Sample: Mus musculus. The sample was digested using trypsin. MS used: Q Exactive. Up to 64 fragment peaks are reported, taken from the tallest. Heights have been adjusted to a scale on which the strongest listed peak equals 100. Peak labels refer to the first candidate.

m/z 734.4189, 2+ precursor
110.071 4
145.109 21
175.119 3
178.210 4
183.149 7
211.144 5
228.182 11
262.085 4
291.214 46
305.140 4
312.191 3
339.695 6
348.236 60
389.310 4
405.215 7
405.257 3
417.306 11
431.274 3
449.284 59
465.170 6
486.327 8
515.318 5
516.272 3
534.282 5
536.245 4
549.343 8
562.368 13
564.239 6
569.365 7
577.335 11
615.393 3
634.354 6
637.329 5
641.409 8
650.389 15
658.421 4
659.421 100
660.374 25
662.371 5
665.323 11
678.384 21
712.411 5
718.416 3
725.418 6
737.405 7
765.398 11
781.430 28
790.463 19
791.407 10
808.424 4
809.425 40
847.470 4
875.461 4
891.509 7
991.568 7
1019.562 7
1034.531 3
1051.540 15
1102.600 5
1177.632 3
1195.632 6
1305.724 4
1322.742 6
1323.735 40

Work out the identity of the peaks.
145.109 -> whole tag, 183.149 -> internal-PL-CO, 211.144 -> internal-PL, 262.085 -> internal-C[+57.0215]T, 291.214 -> y1, 312.191 -> internal-PLT, 348.236 -> y2, 389.310 -> a1, 405.215 -> b4++, 417.306 -> b1, 431.274 -> y3-H2O, 449.284 -> y3, 549.343 -> a2, 562.368 -> y4, 577.335 -> b2, 641.409 -> y5-H2O, 650.389 -> a3, 659.421 -> y5, 660.374 -> b3-H2O, 678.384 -> b3, 725.418 -> precursor-H2O++, 781.430 -> a4, 790.463 -> y6, 791.407 -> b4-H2O, 809.425 -> b4, 891.509 -> y7, 991.568 -> a6, 1019.562 -> b6, 1051.540 -> y8, 1102.600 -> b7-H2O, 1177.632 -> b8

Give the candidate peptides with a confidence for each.
* [+144.1021]-K[+144.1021]C[+57.0215]TMPLTGK[+144.1021], probability 99%